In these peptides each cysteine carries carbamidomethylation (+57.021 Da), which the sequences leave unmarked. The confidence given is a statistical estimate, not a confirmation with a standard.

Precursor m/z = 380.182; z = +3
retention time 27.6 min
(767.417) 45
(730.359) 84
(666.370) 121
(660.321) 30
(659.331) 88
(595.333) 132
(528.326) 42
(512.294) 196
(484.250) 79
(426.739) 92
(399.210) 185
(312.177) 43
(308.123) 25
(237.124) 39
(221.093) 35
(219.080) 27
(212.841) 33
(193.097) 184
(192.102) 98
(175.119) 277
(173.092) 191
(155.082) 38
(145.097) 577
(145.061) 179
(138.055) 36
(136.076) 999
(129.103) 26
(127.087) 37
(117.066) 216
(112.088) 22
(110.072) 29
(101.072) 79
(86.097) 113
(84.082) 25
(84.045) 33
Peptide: SGYTAM[Oxidation]LSHR (fairly high); alternatively SGYTSMLSHR (very low)
Chemical formula: C47H75N15O16S; Intensity explained: 85%; Measured neutral mass: 1137.524 Da; Residues whose order the peaks leave open: S1-G2
Peak labels for the first candidate:
- 86.097: imm(L/I)
- 110.072: imm(H)
- 112.088: imm(R-NH3)
- 117.066: a2+
- 136.076: imm(Y)
- 145.061: b2+
- 145.097: int. TA-CO
- 155.082: int. TA-H2O
- 173.092: int. TA
- 175.119: y1+
- 193.097: int. GY-CO
- 219.080: int. AM[Oxidation]
- 221.093: int. GY
- 308.123: b3+
- 312.177: y2+
- 399.210: y3+
- 512.294: y4+
- 595.333: y5-CH4SO+
- 659.331: y5+
- 666.370: y6-CH4SO+
- 730.359: y6+
- 767.417: y7-CH4SO+

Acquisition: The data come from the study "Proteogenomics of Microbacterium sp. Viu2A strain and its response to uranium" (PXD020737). Organism(s): Microbacterium sp. The sample: strain: Viu2A. Protein digestion was performed with trypsin. MS used: Q Exactive HF.